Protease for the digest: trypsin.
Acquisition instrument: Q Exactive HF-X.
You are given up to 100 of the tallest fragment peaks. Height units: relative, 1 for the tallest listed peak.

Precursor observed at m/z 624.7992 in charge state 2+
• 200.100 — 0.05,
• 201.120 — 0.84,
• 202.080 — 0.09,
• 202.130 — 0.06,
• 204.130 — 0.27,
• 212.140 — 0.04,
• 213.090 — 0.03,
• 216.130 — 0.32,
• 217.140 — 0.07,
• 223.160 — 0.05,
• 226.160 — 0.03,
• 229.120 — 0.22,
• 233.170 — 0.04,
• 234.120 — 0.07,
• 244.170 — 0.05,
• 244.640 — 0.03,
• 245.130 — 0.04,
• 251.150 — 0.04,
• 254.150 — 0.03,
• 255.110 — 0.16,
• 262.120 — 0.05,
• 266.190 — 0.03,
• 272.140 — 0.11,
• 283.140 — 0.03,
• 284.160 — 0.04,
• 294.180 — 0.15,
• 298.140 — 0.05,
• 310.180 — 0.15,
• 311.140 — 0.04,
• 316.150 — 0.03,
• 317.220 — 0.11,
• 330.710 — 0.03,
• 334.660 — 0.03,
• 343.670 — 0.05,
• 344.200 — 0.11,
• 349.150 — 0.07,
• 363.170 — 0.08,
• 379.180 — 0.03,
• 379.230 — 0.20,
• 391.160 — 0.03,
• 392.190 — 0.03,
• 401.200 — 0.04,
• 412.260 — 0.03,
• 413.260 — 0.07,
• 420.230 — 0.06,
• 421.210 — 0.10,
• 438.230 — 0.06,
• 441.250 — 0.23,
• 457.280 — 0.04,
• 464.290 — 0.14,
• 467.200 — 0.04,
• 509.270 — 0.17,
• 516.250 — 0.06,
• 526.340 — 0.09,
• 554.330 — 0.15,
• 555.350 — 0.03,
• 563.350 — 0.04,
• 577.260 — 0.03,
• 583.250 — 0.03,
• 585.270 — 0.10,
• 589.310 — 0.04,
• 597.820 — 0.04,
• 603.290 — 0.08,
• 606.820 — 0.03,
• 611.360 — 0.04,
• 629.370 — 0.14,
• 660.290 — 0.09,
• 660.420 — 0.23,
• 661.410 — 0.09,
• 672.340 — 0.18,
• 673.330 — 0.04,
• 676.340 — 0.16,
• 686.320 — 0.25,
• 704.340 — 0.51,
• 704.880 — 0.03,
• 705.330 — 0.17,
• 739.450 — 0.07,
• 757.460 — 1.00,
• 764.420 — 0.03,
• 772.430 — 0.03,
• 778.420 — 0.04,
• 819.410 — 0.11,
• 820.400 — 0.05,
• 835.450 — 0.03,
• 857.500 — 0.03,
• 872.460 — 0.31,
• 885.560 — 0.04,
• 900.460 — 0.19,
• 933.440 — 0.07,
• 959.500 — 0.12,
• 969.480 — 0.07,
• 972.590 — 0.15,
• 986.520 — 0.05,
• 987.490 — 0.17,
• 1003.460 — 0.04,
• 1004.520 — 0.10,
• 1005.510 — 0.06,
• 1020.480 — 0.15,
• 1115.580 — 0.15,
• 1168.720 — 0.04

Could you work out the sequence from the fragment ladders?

The precursor at m/z 624.7992, charge 2+, has a neutral mass of 1247.584 Da.

y ions read from the C-terminal end; the starting point is water plus a proton (19.018):
y2 310.180: +291.162 = a gap that may be K + Y (this step gives no order)
y3 438.230: +128.050 = Q
y4 509.270: +71.040 = A
y5 672.340: +163.070 = Y
y6 819.410: +147.070 = F
y7 933.440: +114.030 = N
y8 1020.480: +87.040 = S
Remaining mass between the last y ion and MH+: 228.11 = a gap that may be D + L/I, or E + V, or M + P (this step gives no order)

The b series is read from the N-terminus and starts from a proton (1.007):
b2 229.120: +228.113 = a gap that may be D + L/I, or E + V, or M + P (this step gives no order)
b3 316.150: +87.030 = S
b5 577.260: +261.110 = a gap that may be F + N (this step gives no order)

Reading, N- to C-terminus: <gap 228.113>SNFYAQ<gap 291.162> (unresolved stretches are given as masses).

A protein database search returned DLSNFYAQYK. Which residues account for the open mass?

The gap of 228.113 is DL, calculated 228.111.
The gap of 291.162 is YK, calculated 291.158.
The whole peptide comes to 1247.582 Da, against 1247.584 measured.

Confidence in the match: secure, 99%
Marked peaks: a2+ (201.120); b2+ (229.120); b3-H2O+ (298.140); y2+ (310.180); b3+ (316.150); int SNF (349.150); y3-NH3+ (421.210); y3+ (438.230); y4+ (509.270); b5+ (577.260); y5+ (672.340); y6+ (819.410); y7+ (933.440); y8-NH3+ (1003.460); y8+ (1020.480)